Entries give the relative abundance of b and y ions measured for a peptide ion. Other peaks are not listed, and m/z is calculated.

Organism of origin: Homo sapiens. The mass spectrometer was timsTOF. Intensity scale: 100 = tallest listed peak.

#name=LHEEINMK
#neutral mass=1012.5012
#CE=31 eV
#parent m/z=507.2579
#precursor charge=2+
(900.424,35) y(7)
(867.403,85) b(7)
(763.365,100) y(6)
(736.362,18) b(6)
(634.323,28) y(5)
(622.320,37) b(5)
(509.235,94) b(4)
(392.196,38) y(3)
(380.193,53) b(3)
(251.150,72) b(2)

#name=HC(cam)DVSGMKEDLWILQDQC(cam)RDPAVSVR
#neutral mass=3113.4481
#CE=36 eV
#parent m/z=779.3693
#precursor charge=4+
(978.510,53) y(16)++
(921.968,65) y(15)++
(915.381,26) b(8)
(842.895,24) b(14)++
(828.928,97) y(14)++
(787.286,16) b(7)
(786.353,28) b(13)++
(772.386,83) y(13)++
(729.811,50) b(12)++
(715.844,44) y(12)++
(651.815,100) y(11)++
(636.771,44) b(11)++
(580.229,85) b(10)++
(512.192,28) b(4)

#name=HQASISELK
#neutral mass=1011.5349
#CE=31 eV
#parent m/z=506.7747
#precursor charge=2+
(875.483,100) y(8)
(866.437,43) b(8)
(753.353,85) b(7)
(747.425,54) y(7)
(676.388,30) y(6)
(624.310,30) b(6)
(589.356,36) y(5)
(537.278,56) b(5)
(476.271,27) y(4)
(424.194,98) b(4)
(389.239,64) y(3)
(337.162,13) b(3)
(266.125,56) b(2)
(260.197,19) y(2)

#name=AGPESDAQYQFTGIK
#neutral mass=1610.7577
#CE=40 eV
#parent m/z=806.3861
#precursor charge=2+
(1386.654,31) y(12)
(1295.554,19) b(12)
(1257.611,7) y(11)
(1194.506,34) b(11)
(1170.579,86) y(10)
(1055.552,41) y(9)
(1047.438,21) b(10)
(984.515,78) y(8)
(919.379,82) b(9)
(856.456,55) y(7)
(756.316,38) b(8)
(693.393,91) y(6)
(628.257,100) b(7)
(565.334,86) y(5)
(557.220,61) b(6)
(442.193,72) b(5)
(418.266,97) y(4)
(355.161,82) b(4)
(317.218,55) y(3)

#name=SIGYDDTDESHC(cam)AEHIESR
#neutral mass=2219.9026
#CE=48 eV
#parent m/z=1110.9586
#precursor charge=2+
(1138.506,100) y(9)
(1001.447,30) y(8)
(841.416,73) y(7)
(391.194,75) y(3)
(262.151,71) y(2)

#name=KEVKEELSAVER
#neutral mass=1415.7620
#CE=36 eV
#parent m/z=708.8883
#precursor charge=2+
(1288.674,33) y(11)
(1242.658,7) b(11)
(1159.632,44) y(10)
(1060.563,44) y(9)
(932.468,52) y(8)
(856.477,27) b(7)
(803.426,45) y(7)
(743.393,36) b(6)
(674.383,27) y(6)
(561.299,30) y(5)
(485.308,38) b(4)
(474.267,24) y(4)
(403.230,100) y(3)
(357.213,48) b(3)

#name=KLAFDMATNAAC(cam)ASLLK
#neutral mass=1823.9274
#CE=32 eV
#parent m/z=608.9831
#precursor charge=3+
(1134.561,39) b(11)
(1063.524,19) b(10)
(992.487,26) b(9)
(947.498,38) y(9)
(878.444,57) b(8)
(833.455,28) y(8)
(777.396,43) b(7)
(762.418,41) y(7)
(706.359,26) b(6)
(691.381,100) y(6)
(575.319,35) b(5)
(532.266,46) b(10)++
(531.350,55) y(5)
(460.313,42) y(4)
(460.292,41) b(4)

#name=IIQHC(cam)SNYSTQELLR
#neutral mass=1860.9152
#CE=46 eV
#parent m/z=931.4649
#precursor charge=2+
(1507.696,19) y(12)
(1370.637,34) y(11)
(1210.606,36) y(10)
(1123.574,24) y(9)
(1016.462,51) b(8)
(1009.531,100) y(8)
(853.398,63) b(7)
(846.468,43) y(7)
(759.436,38) y(6)
(658.388,43) y(5)
(652.324,38) b(5)
(530.330,38) y(4)
(492.293,47) b(4)
(401.287,38) y(3)
(355.234,49) b(3)
(288.203,47) y(2)
(227.175,48) b(2)

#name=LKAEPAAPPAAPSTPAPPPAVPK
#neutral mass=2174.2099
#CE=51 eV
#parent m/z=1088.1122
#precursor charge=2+
(1494.832,39) y(16)
(1470.795,40) b(16)
(1017.573,59) b(11)
(778.446,71) b(8)
(705.429,26) y(7)
(681.393,100) b(7)
(244.166,11) y(2)

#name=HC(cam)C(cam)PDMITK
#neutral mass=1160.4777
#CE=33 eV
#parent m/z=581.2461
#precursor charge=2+
(1024.426,7) y(8)
(1015.379,28) b(8)
(914.332,54) b(7)
(864.395,80) y(7)
(801.248,100) b(6)
(704.365,28) y(6)
(670.207,50) b(5)
(492.285,36) y(4)
(458.127,49) b(3)
(298.097,50) b(2)
(248.160,5) y(2)

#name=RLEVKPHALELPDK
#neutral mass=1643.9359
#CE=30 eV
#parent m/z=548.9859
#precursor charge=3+
(1044.631,42) b(9)
(1019.552,11) y(9)
(931.547,23) b(8)
(922.499,5) y(8)
(860.510,25) b(7)
(785.440,25) y(7)
(749.922,47) b(13)++
(714.403,17) y(6)
(643.883,100) b(11)++
(626.398,75) b(5)
(623.861,32) y(11)++
(601.319,19) y(5)
(587.341,46) b(10)++
(574.327,75) y(10)++
(522.819,28) b(9)++
(510.280,40) y(9)++
(498.303,16) b(4)
(472.277,24) y(4)
(466.277,36) b(8)++
(461.753,11) y(8)++
(430.759,39) b(7)++
(359.193,14) y(3)
(262.140,57) y(2)

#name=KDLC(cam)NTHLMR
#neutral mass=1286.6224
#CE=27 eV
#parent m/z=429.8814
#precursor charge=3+
(931.424,29) y(7)
(869.393,24) b(7)
(771.393,62) y(6)
(732.334,44) b(6)
(657.350,21) y(5)
(580.271,34) y(9)++
(557.263,22) b(9)++
(556.302,71) y(4)
(522.758,41) y(8)++
(517.244,26) b(4)
(466.215,71) y(7)++
(419.243,100) y(3)
(306.159,31) y(2)
(278.655,61) y(4)++

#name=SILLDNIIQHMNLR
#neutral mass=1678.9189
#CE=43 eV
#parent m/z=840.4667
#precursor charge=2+
(1253.642,73) y(10)
(1147.647,34) b(10)
(1138.615,29) y(9)
(1024.572,26) y(8)
(911.488,63) y(7)
(798.404,34) y(6)
(769.445,61) b(7)
(670.345,61) y(5)
(656.361,41) b(6)
(542.318,30) b(5)
(533.286,26) y(4)
(427.292,75) b(4)
(402.246,36) y(3)
(314.207,100) b(3)
(288.203,63) y(2)